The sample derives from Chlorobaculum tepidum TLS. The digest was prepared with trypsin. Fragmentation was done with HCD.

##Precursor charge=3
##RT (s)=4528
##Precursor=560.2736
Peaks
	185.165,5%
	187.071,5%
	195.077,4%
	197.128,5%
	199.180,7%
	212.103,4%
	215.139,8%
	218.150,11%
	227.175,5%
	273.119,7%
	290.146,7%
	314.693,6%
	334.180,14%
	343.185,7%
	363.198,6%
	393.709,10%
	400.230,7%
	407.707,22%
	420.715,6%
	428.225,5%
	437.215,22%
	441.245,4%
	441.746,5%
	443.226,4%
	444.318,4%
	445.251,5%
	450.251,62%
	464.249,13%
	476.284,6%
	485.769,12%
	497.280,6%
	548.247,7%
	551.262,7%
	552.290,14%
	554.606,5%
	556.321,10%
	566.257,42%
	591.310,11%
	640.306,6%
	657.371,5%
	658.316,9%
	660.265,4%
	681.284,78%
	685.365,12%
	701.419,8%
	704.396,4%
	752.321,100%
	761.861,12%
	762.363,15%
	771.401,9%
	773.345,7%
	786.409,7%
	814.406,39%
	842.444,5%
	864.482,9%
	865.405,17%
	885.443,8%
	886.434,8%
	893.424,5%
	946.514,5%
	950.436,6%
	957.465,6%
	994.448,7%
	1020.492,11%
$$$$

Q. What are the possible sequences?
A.
1) GVDRKEEIADEFDR - very high, 99%

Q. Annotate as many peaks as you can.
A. 290.146 -> y2, 437.215 -> y3, 566.257 -> y4, 681.284 -> y5, 752.321 -> y6, 865.405 -> y7, 994.448 -> y8, 761.861 -> y12^2, 428.225 -> b4, 556.321 -> b5, 685.365 -> b6, 343.185 -> b6^2, 814.406 -> b7, 407.707 -> b7^2, 464.249 -> b8^2, 273.119 -> y2-17, 548.247 -> y4-18, 334.180 -> b6-18^2, 400.230 -> a4, 657.371 -> a6, 786.409 -> a7, 187.071 -> int AD, 762.363 -> y12^2 M+1

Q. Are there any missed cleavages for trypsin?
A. Missed cleavages: 2; C-terminal to R4 and K5.

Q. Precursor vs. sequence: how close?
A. Theory gives m/z 560.2726; the error is then +1.9 ppm.

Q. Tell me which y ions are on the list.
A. y2, y3, y4, y5, y6, y7, y8 and y12.

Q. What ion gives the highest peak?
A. The signal at m/z 752.321 is annotated y6: the last 6 residues (ADEFDR), charge 1+.